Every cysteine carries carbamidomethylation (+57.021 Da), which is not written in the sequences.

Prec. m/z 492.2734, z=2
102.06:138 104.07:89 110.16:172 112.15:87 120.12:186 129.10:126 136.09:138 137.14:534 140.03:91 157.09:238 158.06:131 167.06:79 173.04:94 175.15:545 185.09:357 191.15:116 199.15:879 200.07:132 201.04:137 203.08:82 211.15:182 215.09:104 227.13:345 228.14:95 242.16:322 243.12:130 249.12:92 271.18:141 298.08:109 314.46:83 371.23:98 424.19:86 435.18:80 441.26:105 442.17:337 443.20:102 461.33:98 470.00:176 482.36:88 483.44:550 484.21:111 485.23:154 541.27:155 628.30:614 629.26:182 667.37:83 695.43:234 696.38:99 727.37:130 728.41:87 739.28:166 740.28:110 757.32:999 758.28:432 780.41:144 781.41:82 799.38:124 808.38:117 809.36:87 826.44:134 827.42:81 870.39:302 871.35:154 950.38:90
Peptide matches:
1. ILESVAEGR[Label:13C(6)15N(4)] | 0.99
Theoretical neutral mass: 982.5323 Da
Precursor error: -0.0 ppm
Protein: Probable ATP-dependent RNA helicase DDX41 (DDX41, Q9UJV9)
Species: Homo sapiens
Observed mass: 982.532 Da
Order not shown by the fragments: none
Peak identities:
- y7, 757.32
- a2, 199.15
- y6, 628.30
- precursor-H2O^2+, 483.44
- y7 M+1, 758.28
- y1, 185.09
- b2, 227.13
- y4, 442.17
- y2, 242.16
- y8, 870.39
- y6 M+1, 629.26
- y7-H2O, 739.28
- y5, 541.27
- y8 M+1, 871.35
- y5^2+, 271.18
- b8, 799.38
- y3, 371.23
- y4-H2O, 424.19
- y1-H2O, 167.06

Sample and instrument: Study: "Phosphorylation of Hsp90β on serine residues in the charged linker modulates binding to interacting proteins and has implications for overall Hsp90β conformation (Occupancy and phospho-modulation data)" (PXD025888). Sample: Homo sapiens. What were the spectra measured on? Orbitrap Fusion. Fragment tolerance: 0.5 m/z.